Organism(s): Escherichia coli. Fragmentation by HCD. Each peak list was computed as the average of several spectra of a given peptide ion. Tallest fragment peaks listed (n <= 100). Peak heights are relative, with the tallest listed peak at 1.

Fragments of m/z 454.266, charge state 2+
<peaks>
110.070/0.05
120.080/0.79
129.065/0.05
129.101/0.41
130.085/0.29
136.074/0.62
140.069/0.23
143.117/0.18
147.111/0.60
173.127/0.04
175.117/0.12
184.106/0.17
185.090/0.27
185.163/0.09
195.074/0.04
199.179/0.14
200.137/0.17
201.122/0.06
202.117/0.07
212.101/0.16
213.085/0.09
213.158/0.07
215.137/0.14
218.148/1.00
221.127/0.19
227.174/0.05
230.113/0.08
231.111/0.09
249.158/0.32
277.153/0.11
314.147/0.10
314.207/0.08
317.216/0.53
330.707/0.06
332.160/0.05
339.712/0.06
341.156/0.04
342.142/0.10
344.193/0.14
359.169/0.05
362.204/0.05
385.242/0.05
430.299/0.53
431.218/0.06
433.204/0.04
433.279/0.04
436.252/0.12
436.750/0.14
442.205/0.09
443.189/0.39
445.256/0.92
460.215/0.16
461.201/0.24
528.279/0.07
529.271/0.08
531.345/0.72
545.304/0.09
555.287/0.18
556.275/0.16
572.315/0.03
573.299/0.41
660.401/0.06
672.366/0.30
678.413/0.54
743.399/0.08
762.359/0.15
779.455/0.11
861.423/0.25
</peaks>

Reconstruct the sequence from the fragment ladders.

The precursor has m/z 454.266 and charge 2+, which gives a neutral mass of 906.517 Da.

Series: y; read from: C-terminus; start: water plus a proton (19.018):
y1 147.111: +128.093 = K
y2 218.148: +71.037 = A
y3 317.216: +99.068 = V
y4 430.299: +113.083 = L/I
y5 531.345: +101.046 = T
y6 678.413: +147.068 = F
y7 779.455: +101.042 = T
How far from the last y ion to MH+? 128.07 = Q

The peptide QTFTLVAK is the match, with a theoretical mass of 906.517 Da. The ladders do not distinguish L from I.

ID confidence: 0.99
Peaks accounted for:
  120.080 F immonium
  129.101 y1-H2O
  130.085 y1-NH3
  147.111 y1
  185.163 int(LV-CO)
  200.137 y2-H2O
  201.122 y2-NH3
  202.117 a2
  212.101 b2-H2O
  213.085 b2-NH3
  213.158 int(LV)
  215.137 int(TL)
  218.148 y2
  230.113 b2
  314.207 int(TLV)
  317.216 y3
  330.707 y6-H2O^2+
  339.712 y6^2+
  344.193 int(FTL-H2O)
  359.169 b3-H2O
  362.204 int(FTL)
  385.242 int(TLVA)
  430.299 y4
  445.256 precursor-H2O^2+
  460.215 b4-H2O
  461.201 b4-NH3
  531.345 y5
  573.299 b5-H2O
  660.401 y6-H2O
  672.366 b6-H2O
  678.413 y6
  743.399 b7-H2O
  779.455 y7